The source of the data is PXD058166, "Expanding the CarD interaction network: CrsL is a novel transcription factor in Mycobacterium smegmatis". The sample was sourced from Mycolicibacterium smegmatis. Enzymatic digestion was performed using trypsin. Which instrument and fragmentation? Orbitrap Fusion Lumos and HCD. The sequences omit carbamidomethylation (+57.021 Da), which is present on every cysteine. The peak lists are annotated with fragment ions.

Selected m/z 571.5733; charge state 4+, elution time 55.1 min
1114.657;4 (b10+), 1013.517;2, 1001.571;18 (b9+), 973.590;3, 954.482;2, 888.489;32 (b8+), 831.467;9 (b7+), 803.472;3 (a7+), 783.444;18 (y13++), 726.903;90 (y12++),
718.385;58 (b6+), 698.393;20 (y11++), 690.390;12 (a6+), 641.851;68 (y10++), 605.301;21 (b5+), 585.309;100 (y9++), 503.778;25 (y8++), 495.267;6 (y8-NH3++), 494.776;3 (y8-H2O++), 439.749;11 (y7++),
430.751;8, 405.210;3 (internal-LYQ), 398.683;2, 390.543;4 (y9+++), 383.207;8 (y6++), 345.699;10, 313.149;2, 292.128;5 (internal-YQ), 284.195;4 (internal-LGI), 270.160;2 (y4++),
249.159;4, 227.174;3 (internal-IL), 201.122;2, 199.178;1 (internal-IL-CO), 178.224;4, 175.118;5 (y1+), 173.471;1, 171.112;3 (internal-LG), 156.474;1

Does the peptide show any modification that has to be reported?
Modifications to report: none.

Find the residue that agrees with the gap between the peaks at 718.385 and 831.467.
The spacing comes out at 113.082. That corresponds to leucine or isoleucine (L/I), residue mass 113.084.

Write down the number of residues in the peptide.
Residue count: 19.

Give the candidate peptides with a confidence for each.
YRDLGILGLLYQLPEHARR
Confidence in the match: 99%
Could also be: nothing close

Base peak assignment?
m/z 585.309 corresponds to y9++, i.e. the last 9 residues (YQLPEHARR), charge 2+.

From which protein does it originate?
Transcriptional regulator, CdaR, putative (MSMEG_4006, A0QZF4), residues 386 to 404; number of other genes with the same peptide: 1.